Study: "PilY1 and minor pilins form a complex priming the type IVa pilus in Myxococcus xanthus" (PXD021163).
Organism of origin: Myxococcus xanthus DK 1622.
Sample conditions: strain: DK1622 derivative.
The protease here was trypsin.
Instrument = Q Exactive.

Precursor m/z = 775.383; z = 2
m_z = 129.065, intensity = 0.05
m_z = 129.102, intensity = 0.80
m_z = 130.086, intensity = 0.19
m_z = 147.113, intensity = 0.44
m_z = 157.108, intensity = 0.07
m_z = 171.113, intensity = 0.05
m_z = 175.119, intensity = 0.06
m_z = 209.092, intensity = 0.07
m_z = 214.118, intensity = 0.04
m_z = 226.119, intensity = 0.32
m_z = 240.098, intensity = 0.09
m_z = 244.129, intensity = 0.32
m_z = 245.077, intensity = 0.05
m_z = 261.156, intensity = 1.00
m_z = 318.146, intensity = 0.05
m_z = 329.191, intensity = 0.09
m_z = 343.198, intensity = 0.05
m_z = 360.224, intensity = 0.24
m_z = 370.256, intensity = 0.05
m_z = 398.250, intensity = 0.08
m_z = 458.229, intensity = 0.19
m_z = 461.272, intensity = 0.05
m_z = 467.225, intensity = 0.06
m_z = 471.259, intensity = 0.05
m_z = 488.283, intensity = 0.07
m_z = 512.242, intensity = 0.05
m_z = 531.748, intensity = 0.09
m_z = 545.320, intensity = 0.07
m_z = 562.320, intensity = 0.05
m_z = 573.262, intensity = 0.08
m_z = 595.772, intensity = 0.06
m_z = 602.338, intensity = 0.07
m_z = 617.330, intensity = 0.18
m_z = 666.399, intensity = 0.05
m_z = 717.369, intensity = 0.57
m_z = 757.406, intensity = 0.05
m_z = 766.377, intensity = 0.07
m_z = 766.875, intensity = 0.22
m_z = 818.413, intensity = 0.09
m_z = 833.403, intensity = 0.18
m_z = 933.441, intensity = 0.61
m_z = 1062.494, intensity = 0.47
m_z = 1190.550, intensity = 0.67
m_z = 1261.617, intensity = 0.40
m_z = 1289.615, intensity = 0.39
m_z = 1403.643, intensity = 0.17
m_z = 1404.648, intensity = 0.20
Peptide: RQLFGDTDEQVNK
Estimated confidence: 0.99
Other contenders: none close
Modified residues: none; Formula: C65H104N20O24; Calculated monoisotopic mass: 1548.7532 Da; Bonds covered: 10 of 12; Protein match: Triosephosphate isomerase (tpiA, Q1D8I9); Location: 104-116; Species: Myxococcus xanthus; Neutral mass: 1548.751 Da
Fragment assignments:
m_z = 129.065, intensity = 0.05, label = none
m_z = 129.102, intensity = 0.80, label = y1-H2O
m_z = 130.086, intensity = 0.19, label = y1-NH3
m_z = 147.113, intensity = 0.44, label = y1
m_z = 157.108, intensity = 0.07, label = none
m_z = 171.113, intensity = 0.05, label = none
m_z = 175.119, intensity = 0.06, label = none
m_z = 209.092, intensity = 0.07, label = none
m_z = 214.118, intensity = 0.04, label = int. VN
m_z = 226.119, intensity = 0.32, label = none
m_z = 240.098, intensity = 0.09, label = none
m_z = 244.129, intensity = 0.32, label = y2-NH3
m_z = 245.077, intensity = 0.05, label = int. DE
m_z = 261.156, intensity = 1.00, label = y2
m_z = 318.146, intensity = 0.05, label = none
m_z = 329.191, intensity = 0.09, label = none
m_z = 343.198, intensity = 0.05, label = y3-NH3
m_z = 360.224, intensity = 0.24, label = y3
m_z = 370.256, intensity = 0.05, label = a3
m_z = 398.250, intensity = 0.08, label = b3
m_z = 458.229, intensity = 0.19, label = none
m_z = 461.272, intensity = 0.05, label = none
m_z = 467.225, intensity = 0.06, label = b8++
m_z = 471.259, intensity = 0.05, label = y4-NH3
m_z = 488.283, intensity = 0.07, label = y4
m_z = 512.242, intensity = 0.05, label = none
m_z = 531.748, intensity = 0.09, label = b9++
m_z = 545.320, intensity = 0.07, label = b4
m_z = 562.320, intensity = 0.05, label = none
m_z = 573.262, intensity = 0.08, label = none
m_z = 595.772, intensity = 0.06, label = b10++
m_z = 602.338, intensity = 0.07, label = b5
m_z = 617.330, intensity = 0.18, label = y5
m_z = 666.399, intensity = 0.05, label = none
m_z = 717.369, intensity = 0.57, label = b6
m_z = 757.406, intensity = 0.05, label = none
m_z = 766.377, intensity = 0.07, label = p-H2O++
m_z = 766.875, intensity = 0.22, label = p-NH3++
m_z = 818.413, intensity = 0.09, label = b7
m_z = 833.403, intensity = 0.18, label = y7
m_z = 933.441, intensity = 0.61, label = b8
m_z = 1062.494, intensity = 0.47, label = b9
m_z = 1190.550, intensity = 0.67, label = b10
m_z = 1261.617, intensity = 0.40, label = a11
m_z = 1289.615, intensity = 0.39, label = b11
m_z = 1403.643, intensity = 0.17, label = b12
m_z = 1404.648, intensity = 0.20, label = b12 13C